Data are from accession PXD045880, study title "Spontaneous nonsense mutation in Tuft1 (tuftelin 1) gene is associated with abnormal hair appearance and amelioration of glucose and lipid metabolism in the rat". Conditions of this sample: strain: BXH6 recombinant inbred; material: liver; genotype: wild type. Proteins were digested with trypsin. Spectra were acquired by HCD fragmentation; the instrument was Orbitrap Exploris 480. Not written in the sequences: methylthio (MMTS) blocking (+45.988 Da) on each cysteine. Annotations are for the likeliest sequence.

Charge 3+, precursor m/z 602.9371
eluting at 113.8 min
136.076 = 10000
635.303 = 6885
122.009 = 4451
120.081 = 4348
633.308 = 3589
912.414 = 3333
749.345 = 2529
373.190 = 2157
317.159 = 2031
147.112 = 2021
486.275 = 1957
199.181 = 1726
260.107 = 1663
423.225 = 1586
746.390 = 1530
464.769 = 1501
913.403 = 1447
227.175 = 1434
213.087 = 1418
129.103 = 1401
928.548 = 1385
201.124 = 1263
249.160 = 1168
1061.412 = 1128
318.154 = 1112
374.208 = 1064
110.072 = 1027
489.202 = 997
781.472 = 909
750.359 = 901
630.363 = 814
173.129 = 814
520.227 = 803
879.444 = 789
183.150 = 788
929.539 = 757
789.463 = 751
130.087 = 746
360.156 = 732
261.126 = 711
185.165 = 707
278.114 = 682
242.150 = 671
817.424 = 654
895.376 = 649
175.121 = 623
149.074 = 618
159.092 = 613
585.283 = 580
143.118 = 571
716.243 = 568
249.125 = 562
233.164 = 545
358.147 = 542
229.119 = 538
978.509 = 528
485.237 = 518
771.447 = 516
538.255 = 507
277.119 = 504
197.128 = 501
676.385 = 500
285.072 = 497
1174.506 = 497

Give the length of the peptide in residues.
The peptide is 14 residues long.

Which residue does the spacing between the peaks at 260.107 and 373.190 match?
The gap comes to 113.083. The residue that fits is leucine or isoleucine (L/I), residue mass 113.084.

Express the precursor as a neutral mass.
M = (m/z − 1.00728) × 3 = 1805.789 Da.

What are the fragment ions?
y1 +K 147.112, y3 +FE 423.225, y4 +D 538.255, y5 +P 635.303, y5++ 318.154, y6 +N 749.345, y7 +Y 912.414, y8 +C 1061.412, y9 +L 1174.506, b2 +MQ 260.107, b3 +L 373.190, b4 +I 486.275, b5 +M[Oxidation] 633.308, b6 +L 746.390, b7 +C 895.376, y1-H2O 129.103, y1-NH3 130.087, internal-LI-CO 199.181, internal-PD 213.087, internal-LI 227.175, internal-QL 242.150, internal-FE-CO 249.125, internal-IM[Oxidation] 261.126, internal-FE 277.119, internal-YN 278.114, internal-PDF 360.156, internal-LIM[Oxidation] 374.208, imm F 120.081, imm Y 136.076

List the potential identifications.
MQLIM[Oxidation]LCYNPDFEK (99%)

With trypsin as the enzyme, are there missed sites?
None present.

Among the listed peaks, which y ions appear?
y1, y3, y4, y5, y6, y7, y8 and y9.

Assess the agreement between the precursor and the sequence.
Error in ppm: +1.9 (calculated m/z 602.9360).

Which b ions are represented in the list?
b2, b3, b4, b5, b6 and b7.